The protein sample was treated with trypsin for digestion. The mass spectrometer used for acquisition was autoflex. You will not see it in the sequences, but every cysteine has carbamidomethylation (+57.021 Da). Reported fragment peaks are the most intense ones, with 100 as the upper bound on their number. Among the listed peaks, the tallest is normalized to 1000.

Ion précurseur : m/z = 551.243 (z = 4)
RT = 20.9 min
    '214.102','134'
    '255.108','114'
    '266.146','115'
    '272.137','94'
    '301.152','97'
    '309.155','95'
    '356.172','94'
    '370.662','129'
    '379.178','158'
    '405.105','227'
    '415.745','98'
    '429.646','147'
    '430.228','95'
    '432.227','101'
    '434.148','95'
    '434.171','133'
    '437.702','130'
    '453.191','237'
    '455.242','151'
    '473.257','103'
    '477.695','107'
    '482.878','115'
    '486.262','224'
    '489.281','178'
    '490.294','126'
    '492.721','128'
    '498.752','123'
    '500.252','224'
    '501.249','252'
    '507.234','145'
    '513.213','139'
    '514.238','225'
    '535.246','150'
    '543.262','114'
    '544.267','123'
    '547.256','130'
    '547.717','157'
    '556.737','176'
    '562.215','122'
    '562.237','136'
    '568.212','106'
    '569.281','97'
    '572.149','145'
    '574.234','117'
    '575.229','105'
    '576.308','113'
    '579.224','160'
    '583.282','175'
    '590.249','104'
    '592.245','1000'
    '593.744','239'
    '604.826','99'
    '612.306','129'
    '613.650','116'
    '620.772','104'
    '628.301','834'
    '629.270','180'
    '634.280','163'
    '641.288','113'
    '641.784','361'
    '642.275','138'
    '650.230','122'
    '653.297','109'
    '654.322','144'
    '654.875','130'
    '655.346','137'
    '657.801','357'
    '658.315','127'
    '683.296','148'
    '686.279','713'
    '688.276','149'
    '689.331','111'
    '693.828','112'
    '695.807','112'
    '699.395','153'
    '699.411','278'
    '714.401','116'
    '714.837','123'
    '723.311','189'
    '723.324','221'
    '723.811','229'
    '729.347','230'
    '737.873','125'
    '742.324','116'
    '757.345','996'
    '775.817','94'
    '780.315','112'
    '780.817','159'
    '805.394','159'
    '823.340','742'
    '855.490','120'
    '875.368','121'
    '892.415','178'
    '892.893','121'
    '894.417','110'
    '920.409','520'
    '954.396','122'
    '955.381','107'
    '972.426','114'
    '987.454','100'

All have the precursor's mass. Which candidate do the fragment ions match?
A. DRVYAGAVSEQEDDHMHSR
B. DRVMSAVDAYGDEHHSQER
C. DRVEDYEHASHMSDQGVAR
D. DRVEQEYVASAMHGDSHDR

DRVEQEYVASAMHGDSHDR, labeled D. A count of matched b and y ions gives 2 for A, 4 for B, 2 for C and 17 for D.

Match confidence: high, 99%
Annotated peaks: 255.108 b2-17; 272.137 b2; 370.662 b6-17^2; 379.178 b6^2; 477.695 y8^2; 500.252 b4; 513.213 y9^2; 514.238 y4; 547.717 y10-18^2; 556.737 y10^2; 592.245 y11^2; 628.301 b5; 629.270 y5; 641.784 y12^2; 686.279 y6; 723.311 y13^2; 723.811 y13^2+i; 729.347 a6; 757.345 b6; 823.340 y7; 892.415 a7; 920.409 b7; 954.396 y8